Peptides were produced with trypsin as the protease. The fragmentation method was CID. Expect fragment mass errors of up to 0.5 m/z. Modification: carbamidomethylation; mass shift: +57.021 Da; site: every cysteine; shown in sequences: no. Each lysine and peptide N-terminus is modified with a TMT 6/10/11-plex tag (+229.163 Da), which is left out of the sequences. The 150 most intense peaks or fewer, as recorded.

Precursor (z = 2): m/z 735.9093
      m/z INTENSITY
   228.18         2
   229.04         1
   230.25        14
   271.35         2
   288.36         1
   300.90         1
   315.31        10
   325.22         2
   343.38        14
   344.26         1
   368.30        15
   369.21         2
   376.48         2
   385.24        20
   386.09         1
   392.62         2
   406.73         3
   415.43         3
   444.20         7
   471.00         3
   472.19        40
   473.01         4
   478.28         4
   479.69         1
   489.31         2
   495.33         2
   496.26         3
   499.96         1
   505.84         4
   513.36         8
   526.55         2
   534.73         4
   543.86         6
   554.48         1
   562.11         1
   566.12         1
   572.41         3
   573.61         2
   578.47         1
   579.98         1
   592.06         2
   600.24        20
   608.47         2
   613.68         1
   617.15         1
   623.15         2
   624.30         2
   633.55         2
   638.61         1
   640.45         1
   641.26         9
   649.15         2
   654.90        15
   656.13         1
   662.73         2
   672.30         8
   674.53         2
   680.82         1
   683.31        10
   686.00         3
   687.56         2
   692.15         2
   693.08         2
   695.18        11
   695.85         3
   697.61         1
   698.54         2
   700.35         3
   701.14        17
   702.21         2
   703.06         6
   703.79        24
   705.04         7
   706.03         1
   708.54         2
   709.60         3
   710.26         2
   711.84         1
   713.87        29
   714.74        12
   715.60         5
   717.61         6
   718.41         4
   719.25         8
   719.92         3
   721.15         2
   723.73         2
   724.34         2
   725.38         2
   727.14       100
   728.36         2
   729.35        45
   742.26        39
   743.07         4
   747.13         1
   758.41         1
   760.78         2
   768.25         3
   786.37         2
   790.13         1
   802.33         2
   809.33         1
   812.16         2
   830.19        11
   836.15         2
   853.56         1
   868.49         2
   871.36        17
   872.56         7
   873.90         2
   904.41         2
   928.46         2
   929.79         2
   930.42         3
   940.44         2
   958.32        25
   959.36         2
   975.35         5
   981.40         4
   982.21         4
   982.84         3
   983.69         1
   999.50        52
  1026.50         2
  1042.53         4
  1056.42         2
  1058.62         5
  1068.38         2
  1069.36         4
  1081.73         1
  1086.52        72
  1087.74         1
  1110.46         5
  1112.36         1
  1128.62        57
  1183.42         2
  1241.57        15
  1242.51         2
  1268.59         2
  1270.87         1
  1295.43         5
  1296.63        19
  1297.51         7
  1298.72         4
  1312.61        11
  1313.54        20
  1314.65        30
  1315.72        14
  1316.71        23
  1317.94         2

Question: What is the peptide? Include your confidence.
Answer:
- LEQETQQPLR, 99%

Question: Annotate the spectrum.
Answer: 315.31 -> a1+ | 343.38 -> b1+ | 368.30 -> y3-NH3+ | 369.21 -> y3-NH3+ M+1 | 385.24 -> y3+ | 386.09 -> y3+ M+1 | 444.20 -> a2+ | 472.19 -> b2+ | 473.01 -> b2+ M+1 | 495.33 -> y4-H2O+ | 496.26 -> y4-NH3+ | 513.36 -> y4+ | 572.41 -> a3+ | 600.24 -> b3+ | 641.26 -> y5+ | 724.34 -> y6-H2O+ | 727.14 -> p-H2O++ | 729.35 -> b4+ | 742.26 -> y6+ | 743.07 -> y6+ M+1 | 830.19 -> b5+ | 871.36 -> y7+ | 872.56 -> y7+ M+1 | 940.44 -> b6-H2O+ | 958.32 -> b6+ | 959.36 -> b6+ M+1 | 981.40 -> y8-H2O+ | 999.50 -> y8+ | 1086.52 -> b7+ | 1110.46 -> y9-H2O+ | 1128.62 -> y9+ | 1183.42 -> b8+ | 1296.63 -> b9+ | 1297.51 -> b9+ M+1